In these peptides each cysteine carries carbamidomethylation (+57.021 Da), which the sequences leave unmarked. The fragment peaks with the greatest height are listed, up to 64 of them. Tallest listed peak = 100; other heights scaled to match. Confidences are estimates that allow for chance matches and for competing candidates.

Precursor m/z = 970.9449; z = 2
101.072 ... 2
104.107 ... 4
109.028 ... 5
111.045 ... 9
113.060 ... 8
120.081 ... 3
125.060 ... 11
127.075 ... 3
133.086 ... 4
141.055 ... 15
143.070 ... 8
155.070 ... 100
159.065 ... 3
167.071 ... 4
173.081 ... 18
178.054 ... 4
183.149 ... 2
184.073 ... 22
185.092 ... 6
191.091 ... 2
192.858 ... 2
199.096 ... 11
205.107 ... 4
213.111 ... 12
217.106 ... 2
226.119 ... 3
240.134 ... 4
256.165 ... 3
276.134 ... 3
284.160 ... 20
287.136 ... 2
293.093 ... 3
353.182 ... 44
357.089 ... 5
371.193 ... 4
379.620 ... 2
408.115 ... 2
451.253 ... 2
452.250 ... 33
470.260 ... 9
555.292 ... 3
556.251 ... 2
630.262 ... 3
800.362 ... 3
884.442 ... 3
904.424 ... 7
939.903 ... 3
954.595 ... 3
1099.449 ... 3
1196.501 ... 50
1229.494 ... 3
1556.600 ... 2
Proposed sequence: [+42.0106]-AAVSVFQPPVGGFSFDNC, strong, 90%
PTMs: acetylation on the N-terminus; Matched intensity: 38%; Bond coverage: 8 of 17; Organism: Mus musculus; Neutral mass: 1939.875 Da; Residues the ladder does not order: A1-A2, F6-Q7, P9-F15, N17-C18
Assigned peaks:
y11	1196.501
b4-H2O	353.182
b5-H2O	452.250
b3	284.160
b5	470.260
b2	185.092
b4	371.193
imm(F)	120.081
internal-PPVGGF	555.292
a3	256.165
y2	293.093
y10	1099.449
y3	408.115
imm(Q)	101.072

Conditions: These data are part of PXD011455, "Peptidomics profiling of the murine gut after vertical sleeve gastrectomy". Origin (species): Mus musculus. Experimental condition: extract: 80% acetonitrile supernatant, HLB solid phase extraction, reduced and alkylated peptides. The peptides under study were measured in the absence of a protease digestion step. MS used: Q Exactive.